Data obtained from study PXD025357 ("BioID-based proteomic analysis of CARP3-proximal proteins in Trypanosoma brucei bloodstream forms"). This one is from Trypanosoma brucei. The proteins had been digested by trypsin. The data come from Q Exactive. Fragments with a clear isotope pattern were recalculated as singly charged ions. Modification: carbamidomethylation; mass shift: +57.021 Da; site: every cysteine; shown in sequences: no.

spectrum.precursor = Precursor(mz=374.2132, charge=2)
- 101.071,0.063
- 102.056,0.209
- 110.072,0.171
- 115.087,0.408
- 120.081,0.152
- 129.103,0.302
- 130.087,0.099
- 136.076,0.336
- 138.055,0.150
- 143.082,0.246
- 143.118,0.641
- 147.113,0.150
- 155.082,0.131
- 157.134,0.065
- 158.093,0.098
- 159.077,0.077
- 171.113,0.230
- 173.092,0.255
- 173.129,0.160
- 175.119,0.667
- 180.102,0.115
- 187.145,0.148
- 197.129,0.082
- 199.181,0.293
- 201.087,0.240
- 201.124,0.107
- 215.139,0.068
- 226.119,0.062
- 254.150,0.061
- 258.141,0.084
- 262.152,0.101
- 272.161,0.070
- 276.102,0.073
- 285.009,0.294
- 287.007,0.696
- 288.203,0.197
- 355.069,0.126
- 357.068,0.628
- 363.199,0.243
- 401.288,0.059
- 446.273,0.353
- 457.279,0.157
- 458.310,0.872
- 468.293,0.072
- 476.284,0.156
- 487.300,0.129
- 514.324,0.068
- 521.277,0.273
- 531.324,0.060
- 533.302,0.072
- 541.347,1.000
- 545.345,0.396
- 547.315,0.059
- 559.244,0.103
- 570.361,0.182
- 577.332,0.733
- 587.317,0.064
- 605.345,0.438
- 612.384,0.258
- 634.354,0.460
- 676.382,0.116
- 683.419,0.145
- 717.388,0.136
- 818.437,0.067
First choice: AAM[Oxidation]GIIR
Confidence: 0.99
Share of listed intensity explained: 31%; Cleavages seen: 6 of 6
Marked peaks: y5-64 at 541.347, y4 at 458.310, y1 at 175.119, y5 at 605.345, a2 at 115.087, y6-64 at 612.384, b2 at 143.082, y2 at 288.203, y6 at 676.382, y1-17 at 158.093, internal-AM[Oxidation]G at 276.102, b3-64 at 226.119, y3 at 401.288